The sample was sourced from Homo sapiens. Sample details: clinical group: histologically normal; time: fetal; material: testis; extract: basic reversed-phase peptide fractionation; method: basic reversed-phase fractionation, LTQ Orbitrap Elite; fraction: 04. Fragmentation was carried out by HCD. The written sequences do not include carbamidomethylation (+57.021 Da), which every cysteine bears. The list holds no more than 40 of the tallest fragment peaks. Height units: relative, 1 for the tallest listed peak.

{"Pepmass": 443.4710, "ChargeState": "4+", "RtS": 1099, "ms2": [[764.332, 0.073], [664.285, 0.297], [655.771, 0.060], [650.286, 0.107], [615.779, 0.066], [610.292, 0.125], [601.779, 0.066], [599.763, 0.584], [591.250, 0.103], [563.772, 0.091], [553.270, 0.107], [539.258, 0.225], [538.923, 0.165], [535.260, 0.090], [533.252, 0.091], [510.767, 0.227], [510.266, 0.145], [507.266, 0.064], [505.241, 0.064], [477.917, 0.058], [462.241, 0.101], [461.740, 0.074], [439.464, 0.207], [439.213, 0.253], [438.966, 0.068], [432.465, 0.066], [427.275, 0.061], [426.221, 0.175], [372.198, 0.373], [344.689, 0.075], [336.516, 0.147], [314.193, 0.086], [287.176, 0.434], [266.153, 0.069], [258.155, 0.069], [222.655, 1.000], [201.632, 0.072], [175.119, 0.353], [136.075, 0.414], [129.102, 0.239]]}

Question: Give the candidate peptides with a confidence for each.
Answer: {"RTNYNDRYDEIRR": "firm"}

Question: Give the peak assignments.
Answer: 175.119 = y1, 222.655 = y3++, 287.176 = y4++, 344.689 = y5++, 426.221 = y6++, 336.516 = y7+++, 505.241 = y11+++, 538.923 = y12+++, 258.155 = b2, 372.198 = b3, 535.260 = b4, 764.332 = b6, 599.763 = b9++, 664.285 = b10++, 314.193 = y2-NH3, 427.275 = y3-NH3, 553.270 = y8-NH3++, 610.292 = y9-NH3++, 591.250 = b9-NH3++, 655.771 = b10-NH3++, 507.266 = a4, 438.966 = parent-H2O++++, 439.213 = parent-NH3++++, 136.075 = Imm-Y, 439.464 = parent-NH3++++ isotope, 539.258 = y12+++ isotope

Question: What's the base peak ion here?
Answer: m/z 222.655 is y3++: the last 3 residues (IRR), charge 2+.

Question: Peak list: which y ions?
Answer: y1, y3, y4, y5, y6, y7, y11 and y12.